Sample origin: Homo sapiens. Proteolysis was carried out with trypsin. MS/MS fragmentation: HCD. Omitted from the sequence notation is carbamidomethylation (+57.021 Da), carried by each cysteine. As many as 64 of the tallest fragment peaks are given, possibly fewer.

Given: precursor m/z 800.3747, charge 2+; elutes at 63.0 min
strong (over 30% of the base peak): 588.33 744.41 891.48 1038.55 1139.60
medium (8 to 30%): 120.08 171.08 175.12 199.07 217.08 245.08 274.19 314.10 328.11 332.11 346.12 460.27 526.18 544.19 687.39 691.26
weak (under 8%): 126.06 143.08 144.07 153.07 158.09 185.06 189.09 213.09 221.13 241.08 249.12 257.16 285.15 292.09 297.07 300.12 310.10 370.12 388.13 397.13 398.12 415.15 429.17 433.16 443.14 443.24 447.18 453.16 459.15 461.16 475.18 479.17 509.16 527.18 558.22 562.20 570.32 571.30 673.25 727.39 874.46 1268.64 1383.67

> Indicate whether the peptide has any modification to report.
Yes. To report: deamidation on N1.

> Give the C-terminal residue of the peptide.
Residue: arginine (R).

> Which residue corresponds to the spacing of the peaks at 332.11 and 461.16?
Peak-to-peak difference 129.05; matches glutamate (E), residue mass 129.04.

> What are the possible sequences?
1. N[Deamidated]TDETFFGVQWVR (prob. 0.99)

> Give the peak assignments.
- 175.12: y1+
- 274.19: y2+
- 460.27: y3+
- 588.33: y4+
- 687.39: y5+
- 744.41: y6+
- 891.48: y7+
- 1038.55: y8+
- 1139.60: y9+
- 1268.64: y10+
- 1383.67: y11+
- 217.08: b2+
- 332.11: b3+
- 461.16: b4+
- 562.20: b5+
- 158.09: y1-NH3+
- 257.16: y2-NH3+
- 443.24: y3-NH3+
- 570.32: y4-H2O+
- 571.30: y4-NH3+
- 727.39: y6-NH3+
- 874.46: y7-NH3+
- 199.07: b2-H2O+
- 314.10: b3-H2O+
- 443.14: b4-H2O+
- 544.19: b5-H2O+
- 691.26: b6-H2O+
- 189.09: a2+
- 433.16: a4+
- 221.13: internal TF-CO
- 245.08: internal DE
- 249.12: internal TF
- 285.15: internal GVQ
- 328.11: internal TDE-H2O
- 346.12: internal TDE
- 120.08: imm. F

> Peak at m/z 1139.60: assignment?
m/z 1139.60 is labelled y9+, which refers to the last 9 residues (TFFGVQWVR), charge 1+.

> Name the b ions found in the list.
b2, b3, b4 and b5.

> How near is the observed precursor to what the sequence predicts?
The expected m/z is 800.3755, making the error -1.0 ppm.

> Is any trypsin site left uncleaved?
Count: 0.